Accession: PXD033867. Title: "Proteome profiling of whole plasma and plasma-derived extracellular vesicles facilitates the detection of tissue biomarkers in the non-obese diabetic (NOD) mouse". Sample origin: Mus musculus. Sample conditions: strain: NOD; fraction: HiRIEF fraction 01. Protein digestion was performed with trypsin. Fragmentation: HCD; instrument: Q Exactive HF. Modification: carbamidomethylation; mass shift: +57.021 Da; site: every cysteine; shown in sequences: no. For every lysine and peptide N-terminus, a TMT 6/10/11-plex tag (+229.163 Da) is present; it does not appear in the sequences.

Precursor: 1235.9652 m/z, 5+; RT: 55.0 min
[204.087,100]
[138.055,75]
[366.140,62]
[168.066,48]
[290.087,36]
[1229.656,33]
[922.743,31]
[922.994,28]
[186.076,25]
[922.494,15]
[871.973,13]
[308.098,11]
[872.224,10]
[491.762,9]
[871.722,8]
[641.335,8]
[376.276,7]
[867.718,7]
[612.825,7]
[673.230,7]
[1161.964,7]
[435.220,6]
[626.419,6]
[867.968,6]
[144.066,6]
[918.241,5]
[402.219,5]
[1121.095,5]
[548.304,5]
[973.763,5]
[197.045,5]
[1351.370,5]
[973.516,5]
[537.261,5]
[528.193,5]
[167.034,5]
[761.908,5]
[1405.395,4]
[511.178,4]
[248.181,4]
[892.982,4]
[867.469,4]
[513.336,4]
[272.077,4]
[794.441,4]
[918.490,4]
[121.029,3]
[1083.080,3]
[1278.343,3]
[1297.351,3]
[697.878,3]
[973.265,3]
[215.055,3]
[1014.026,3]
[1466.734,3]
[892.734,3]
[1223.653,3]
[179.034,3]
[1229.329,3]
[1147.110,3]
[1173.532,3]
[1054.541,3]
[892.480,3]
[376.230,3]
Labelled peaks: none made
Candidate sequences: no reliable match
Observed mass: 6174.790 Da